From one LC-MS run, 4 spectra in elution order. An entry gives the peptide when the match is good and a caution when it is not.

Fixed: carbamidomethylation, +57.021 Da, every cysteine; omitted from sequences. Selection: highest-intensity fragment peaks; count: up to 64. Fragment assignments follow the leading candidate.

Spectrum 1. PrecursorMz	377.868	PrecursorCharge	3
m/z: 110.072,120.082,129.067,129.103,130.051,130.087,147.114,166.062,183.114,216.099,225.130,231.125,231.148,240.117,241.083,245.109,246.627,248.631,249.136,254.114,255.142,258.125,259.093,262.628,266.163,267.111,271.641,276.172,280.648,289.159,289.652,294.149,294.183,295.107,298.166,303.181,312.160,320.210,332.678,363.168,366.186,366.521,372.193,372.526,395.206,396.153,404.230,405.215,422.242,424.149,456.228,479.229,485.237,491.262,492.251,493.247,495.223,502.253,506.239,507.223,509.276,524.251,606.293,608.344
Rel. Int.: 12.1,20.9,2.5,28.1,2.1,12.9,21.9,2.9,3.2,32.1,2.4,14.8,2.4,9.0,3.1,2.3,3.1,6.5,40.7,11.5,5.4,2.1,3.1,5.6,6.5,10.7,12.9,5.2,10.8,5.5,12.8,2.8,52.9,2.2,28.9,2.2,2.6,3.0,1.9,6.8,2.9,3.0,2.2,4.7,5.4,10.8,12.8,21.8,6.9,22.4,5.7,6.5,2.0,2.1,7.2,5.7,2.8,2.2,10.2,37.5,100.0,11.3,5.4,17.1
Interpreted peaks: 147.114 is y1 +K | 294.183 is y2 +F | 422.242 is y3 +Q | 509.276 is y4 +S | 255.142 is y4++ | 608.344 is y5 +V | 502.253 is y8++ +HEE | 266.163 is b2 +KH | 395.206 is b3 +E | 524.251 is b4 +E | 262.628 is b4++ | 312.160 is b5++ +V | 493.247 is b8++ +SQF | 129.103 is y1-H2O | 130.087 is y1-NH3 | 276.172 is y2-H2O | 404.230 is y3-H2O | 405.215 is y3-NH3 | 491.262 is y4-H2O | 492.251 is y4-NH3 | 246.627 is y4-NH3++ | 249.136 is b2-NH3 | 506.239 is b4-H2O | 507.223 is b4-NH3 | 254.114 is b4-NH3++ | 606.293 is b5-NH3 | 372.193 is precursor-NH3+++ | 216.099 is internal-SQ | 241.083 is internal-EE-H2O | 259.093 is internal-EE | 267.111 is internal-HE | 363.168 is internal-SQF | 396.153 is internal-HEE | 495.223 is internal-HEEV | 110.072 is immonium H | 120.082 is immonium F
First choice: KHEEVSQFK
Est. probability: 0.99
Mods: none | Bonds covered: 8 of 8

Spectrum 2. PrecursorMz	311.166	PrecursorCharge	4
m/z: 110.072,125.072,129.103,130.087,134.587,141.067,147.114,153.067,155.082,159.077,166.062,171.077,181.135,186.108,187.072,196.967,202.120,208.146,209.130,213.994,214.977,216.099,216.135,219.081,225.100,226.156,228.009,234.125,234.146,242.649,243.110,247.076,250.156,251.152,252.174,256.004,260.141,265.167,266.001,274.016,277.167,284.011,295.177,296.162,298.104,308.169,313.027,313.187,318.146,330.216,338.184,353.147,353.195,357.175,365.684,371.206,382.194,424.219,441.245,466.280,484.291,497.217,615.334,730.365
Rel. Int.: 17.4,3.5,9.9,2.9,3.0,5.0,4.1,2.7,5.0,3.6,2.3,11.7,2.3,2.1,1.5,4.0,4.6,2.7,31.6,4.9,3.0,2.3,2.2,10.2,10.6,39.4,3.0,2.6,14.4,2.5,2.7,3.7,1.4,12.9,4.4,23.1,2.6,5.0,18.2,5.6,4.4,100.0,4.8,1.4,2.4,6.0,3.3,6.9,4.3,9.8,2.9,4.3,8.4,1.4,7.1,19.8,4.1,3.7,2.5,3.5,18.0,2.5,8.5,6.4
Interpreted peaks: 147.114 is y1 +K | 234.146 is y2 +S | 371.206 is y3 +H | 186.108 is y3++ | 484.291 is y4 +L | 242.649 is y4++ | 615.334 is y5 +M | 308.169 is y5++ | 730.365 is y6 +D | 365.684 is y6++ | 226.156 is b2 +KP | 313.187 is b3 +S | 441.245 is b4 +Q | 129.103 is y1-H2O | 130.087 is y1-NH3 | 216.135 is y2-H2O | 353.195 is y3-H2O | 466.280 is y4-H2O | 357.175 is y6-NH3++ | 208.146 is b2-H2O | 209.130 is b2-NH3 | 295.177 is b3-H2O | 296.162 is b3-NH3 | 424.219 is b4-NH3 | 159.077 is internal-AD-CO | 187.072 is internal-AD | 216.099 is internal-SQ | 219.081 is internal-DM-CO | 225.100 is internal-HS | 247.076 is internal-DM | 251.152 is internal-LH | 338.184 is internal-LHS | 382.194 is internal-MLH | 497.217 is internal-DMLH | 110.072 is immonium H
First choice: KPSQADMLHSK
Est. probability: 0.99
Mods: none | Bonds covered: 9 of 10

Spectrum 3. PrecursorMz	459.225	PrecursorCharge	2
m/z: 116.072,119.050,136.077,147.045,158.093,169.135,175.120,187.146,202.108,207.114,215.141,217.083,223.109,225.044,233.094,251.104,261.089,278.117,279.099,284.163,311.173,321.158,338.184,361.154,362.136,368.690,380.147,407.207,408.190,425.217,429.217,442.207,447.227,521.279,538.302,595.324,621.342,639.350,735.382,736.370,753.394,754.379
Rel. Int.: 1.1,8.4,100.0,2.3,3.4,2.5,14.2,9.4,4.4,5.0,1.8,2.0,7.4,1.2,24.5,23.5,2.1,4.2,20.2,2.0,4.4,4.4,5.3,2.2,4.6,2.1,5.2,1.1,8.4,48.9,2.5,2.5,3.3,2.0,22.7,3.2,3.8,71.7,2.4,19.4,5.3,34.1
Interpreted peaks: 175.120 is y1 +R | 338.184 is y2 +Y | 425.217 is y3 +S | 538.302 is y4 +I | 639.350 is y5 +T | 754.379 is y6 +N(deam) | 279.099 is b2 +YN(deam) | 380.147 is b3 +T | 158.093 is y1-NH3 | 321.158 is y2-NH3 | 407.207 is y3-H2O | 408.190 is y3-NH3 | 521.279 is y4-NH3 | 621.342 is y5-H2O | 311.173 is y5-H2O++ | 736.370 is y6-H2O | 368.690 is y6-H2O++ | 261.089 is b2-H2O | 362.136 is b3-H2O | 251.104 is a2 | 187.146 is internal-TI-CO | 215.141 is internal-TI | 217.083 is internal-N(deam)T | 136.077 is immonium Y
First choice: YN(deam)TISYR
Est. probability: 0.99
Mods: deamidation on N2 | Bonds covered: 6 of 6

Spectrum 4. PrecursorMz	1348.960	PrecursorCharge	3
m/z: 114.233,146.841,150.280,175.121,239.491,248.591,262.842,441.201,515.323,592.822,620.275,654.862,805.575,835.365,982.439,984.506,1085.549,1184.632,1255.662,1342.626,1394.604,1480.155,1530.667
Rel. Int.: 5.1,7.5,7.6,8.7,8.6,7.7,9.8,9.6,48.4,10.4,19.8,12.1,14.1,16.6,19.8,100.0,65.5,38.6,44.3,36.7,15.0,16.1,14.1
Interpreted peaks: 515.323 is y5 | 984.506 is y9 | 1085.549 is y10 +T | 1184.632 is y11 +V | 592.822 is y11++ | 1255.662 is y12 +A
First choice: KHEEVSQFKEEGDASEDSPLSSASSQAVTPDEQPTLGK
Est. probability: 0.60
Other candidates: something unlisted, 0.40

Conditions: Organism of origin: Homo sapiens. Proteolytic enzyme: trypsin. Fragmentation was carried out by HCD.